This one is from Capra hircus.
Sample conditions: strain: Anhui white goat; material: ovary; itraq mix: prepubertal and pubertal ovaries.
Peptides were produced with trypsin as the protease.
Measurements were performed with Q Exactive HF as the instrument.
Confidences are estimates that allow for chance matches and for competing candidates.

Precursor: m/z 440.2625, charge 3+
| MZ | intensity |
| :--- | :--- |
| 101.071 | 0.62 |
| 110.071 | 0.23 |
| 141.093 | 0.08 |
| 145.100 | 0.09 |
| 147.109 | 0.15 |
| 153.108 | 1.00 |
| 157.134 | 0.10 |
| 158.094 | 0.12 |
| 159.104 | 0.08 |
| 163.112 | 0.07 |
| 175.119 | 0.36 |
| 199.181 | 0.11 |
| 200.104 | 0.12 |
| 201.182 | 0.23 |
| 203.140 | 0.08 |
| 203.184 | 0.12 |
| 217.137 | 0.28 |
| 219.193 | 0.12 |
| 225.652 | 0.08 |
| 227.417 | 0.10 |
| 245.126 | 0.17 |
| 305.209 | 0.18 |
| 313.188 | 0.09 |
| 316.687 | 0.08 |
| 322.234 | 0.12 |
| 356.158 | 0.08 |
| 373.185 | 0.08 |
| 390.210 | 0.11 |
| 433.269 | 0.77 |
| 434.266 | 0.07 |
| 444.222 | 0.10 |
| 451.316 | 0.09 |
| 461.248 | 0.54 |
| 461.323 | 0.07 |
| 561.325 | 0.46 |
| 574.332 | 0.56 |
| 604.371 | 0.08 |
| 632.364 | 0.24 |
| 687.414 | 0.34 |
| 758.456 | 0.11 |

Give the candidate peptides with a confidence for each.
1. [iTRAQ8plex]-QQALIAQSR (0.99)

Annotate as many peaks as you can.
101.07 [imm. Q], 158.09 [y1-NH3], 175.12 [y1], 200.10 [int. QA], 245.13 [y2-NH3], 313.19 [int. QAL], 373.19 [y3-NH3], 390.21 [y3], 433.27 [b1], 434.27 [p-H2O^3], 444.22 [y4-NH3], 461.25 [y4], 561.33 [b2], 574.33 [y5], 604.37 [a3], 632.36 [b3], 687.41 [y6], 758.46 [y7]

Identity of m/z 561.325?
You are looking at b2 at m/z 561.325, which corresponds to the first 2 residues (QQ), charge 1+.

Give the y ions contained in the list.
y1, y3, y4, y5, y6 and y7.